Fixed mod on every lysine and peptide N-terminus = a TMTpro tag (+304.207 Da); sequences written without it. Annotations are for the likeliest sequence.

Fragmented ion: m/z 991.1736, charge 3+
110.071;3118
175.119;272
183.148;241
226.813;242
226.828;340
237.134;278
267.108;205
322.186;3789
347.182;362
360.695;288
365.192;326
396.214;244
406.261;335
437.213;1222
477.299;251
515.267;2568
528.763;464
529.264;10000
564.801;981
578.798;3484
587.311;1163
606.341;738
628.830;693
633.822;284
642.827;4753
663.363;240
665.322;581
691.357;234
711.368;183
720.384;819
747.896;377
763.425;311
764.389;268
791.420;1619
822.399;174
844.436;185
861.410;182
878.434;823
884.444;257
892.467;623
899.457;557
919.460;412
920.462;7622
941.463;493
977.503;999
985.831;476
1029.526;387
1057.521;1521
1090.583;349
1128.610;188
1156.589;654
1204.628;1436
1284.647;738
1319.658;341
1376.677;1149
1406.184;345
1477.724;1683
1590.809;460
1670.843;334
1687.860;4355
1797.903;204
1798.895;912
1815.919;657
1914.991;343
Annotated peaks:
m/z 175.119: y1
m/z 322.186: y2
m/z 437.213: y3
m/z 665.322: y5
m/z 764.389: y6
m/z 878.434: y7
m/z 977.503: y8
m/z 1090.583: y9
m/z 1204.628: y10
m/z 1319.658: y11
m/z 1376.677: y12
m/z 1477.724: y13
m/z 1590.809: y14
m/z 1687.860: y15
m/z 844.436: y15++
m/z 1815.919: y16
m/z 1914.991: y17
m/z 406.261: b1
m/z 477.299: b2
m/z 606.341: b3
m/z 663.363: b4
m/z 720.384: b5
m/z 791.420: b6
m/z 920.462: b7
m/z 1057.521: b8
m/z 529.264: b8++
m/z 1156.589: b9
m/z 578.798: b9++
m/z 1284.647: b10
m/z 642.827: b10++
m/z 691.357: b11++
m/z 747.896: b12++
m/z 884.444: b15++
m/z 941.463: b16++
m/z 861.410: y7-NH3
m/z 1670.843: y15-NH3
m/z 1797.903: y16-H2O
m/z 1798.895: y16-NH3
m/z 899.457: y16-H2O++
m/z 633.822: b10-H2O++
m/z 763.425: a6
m/z 892.467: a7
m/z 1029.526: a8
m/z 237.134: internal-HV
m/z 267.108: internal-EH
m/z 365.192: internal-HVQ
m/z 110.071: H immonium
First choice: TAEGGAEHVQPITGDNIVNVLDDFR
Confidence: 99%
Molecular formula: C122[13C]7H204N34[15N]2O44
Calculated monoisotopic mass: 2970.5008 Da
Intensity explained: 87%
Measured neutral mass: 2970.499 Da

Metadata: Peptides were produced with trypsin as the protease. Analysis was carried out on Orbitrap Fusion Lumos.